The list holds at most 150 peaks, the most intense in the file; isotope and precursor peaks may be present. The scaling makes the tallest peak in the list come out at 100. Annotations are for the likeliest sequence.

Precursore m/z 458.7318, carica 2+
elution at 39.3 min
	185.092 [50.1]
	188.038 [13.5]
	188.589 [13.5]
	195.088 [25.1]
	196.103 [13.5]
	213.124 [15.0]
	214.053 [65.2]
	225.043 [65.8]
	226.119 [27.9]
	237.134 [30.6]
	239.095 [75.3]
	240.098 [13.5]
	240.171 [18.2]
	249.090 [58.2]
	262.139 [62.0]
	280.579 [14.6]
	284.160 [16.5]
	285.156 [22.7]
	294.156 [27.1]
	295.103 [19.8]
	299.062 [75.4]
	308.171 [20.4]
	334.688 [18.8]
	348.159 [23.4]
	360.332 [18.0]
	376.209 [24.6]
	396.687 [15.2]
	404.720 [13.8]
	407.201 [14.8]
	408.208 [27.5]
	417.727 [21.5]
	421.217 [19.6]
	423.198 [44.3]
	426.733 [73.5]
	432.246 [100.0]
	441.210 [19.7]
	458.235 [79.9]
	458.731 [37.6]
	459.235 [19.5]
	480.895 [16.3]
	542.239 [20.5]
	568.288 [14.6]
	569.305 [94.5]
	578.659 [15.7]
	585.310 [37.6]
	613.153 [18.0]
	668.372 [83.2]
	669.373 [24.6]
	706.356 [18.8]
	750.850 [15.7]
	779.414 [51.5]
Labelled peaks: 262.139 (y2), 432.246 (y4), 569.305 (y5), 285.156 (y5 2+), 668.372 (y6), 334.688 (y6 2+), 408.208 (y7 2+), 249.090 (b2), 348.159 (b3), 542.239 (b5), 376.209 (y7-CH4SO 2+), 185.092 (b2-CH4SO), 284.160 (b3-CH4SO), 421.217 (b4-CH4SO), 706.356 (b7-CH4SO), 426.733 (prec-CH4SO 2+), 458.731 (prec 2+), 294.156 (internal-VHG), 308.171 (internal-HGI), 423.198 (internal-HGID), 459.235 (prec 2+ iso1), 669.373 (y6 iso1)
What it could be:
1. TM(ox)VHGIDK [99%]
Modifications: oxidation on M2
Formula: C38H65N11O13S
Matched intensity: 51%
Bond coverage: 6 of 7
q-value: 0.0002
Protein: Pyridoxal phosphate homeostasis protein (CT1814, Q8KBH3)
Position in protein: 97-104
Taxon: Chlorobaculum tepidum

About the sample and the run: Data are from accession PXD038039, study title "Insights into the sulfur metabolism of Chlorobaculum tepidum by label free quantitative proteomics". The specimen is from Chlorobaculum tepidum TLS. Conditions of this sample: material: whole cell lysate; time: 20 hours post incubation. Enzyme used for proteolysis: trypsin. Fragmentation method: HCD.